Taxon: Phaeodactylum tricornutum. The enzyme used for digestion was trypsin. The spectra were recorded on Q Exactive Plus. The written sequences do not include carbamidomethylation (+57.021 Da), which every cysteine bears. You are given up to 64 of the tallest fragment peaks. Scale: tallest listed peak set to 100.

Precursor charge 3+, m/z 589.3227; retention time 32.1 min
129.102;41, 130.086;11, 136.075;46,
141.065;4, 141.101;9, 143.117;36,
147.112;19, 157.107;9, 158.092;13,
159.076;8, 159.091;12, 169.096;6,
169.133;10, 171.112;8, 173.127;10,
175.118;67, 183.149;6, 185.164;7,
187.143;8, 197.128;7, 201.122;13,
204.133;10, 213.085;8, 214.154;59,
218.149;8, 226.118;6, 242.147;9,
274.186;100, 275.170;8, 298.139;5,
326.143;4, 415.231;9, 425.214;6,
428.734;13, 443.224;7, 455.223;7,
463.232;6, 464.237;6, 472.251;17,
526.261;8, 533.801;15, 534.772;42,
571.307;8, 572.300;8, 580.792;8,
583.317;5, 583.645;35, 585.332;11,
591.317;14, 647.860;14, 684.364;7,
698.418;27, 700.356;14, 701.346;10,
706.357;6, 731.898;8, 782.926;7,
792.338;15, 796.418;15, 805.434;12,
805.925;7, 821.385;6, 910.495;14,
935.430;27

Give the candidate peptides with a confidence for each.
RLESVDRPDLLPAER, secure, 99%

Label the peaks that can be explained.
m/z 157.107: y1-H2O
m/z 158.092: y1-NH3
m/z 175.118: y1
m/z 298.139: int PAE
m/z 428.734: b7++
m/z 455.223: y4-NH3
m/z 472.251: y4
m/z 526.261: b9-NH3++
m/z 533.801: y9++
m/z 534.772: b9++
m/z 583.317: precursor-H2O+++
m/z 583.645: precursor-NH3+++
m/z 585.332: b5
m/z 591.317: b10++
m/z 647.860: b11++
m/z 684.364: y12++
m/z 698.418: y6
m/z 700.356: b6
m/z 731.898: b13++
m/z 796.418: b14++
m/z 805.434: y14++
m/z 910.495: y8

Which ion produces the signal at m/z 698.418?
m/z 698.418 is due to y6, that is, the last 6 residues (LLPAER), charge 1+.

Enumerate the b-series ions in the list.
b5, b6, b7, b9, b10, b11, b13 and b14.

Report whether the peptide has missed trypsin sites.
Missed cleavages: 1; C-terminal to R1.

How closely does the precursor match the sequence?
Calculated m/z: 589.3234; error: -1.1 ppm.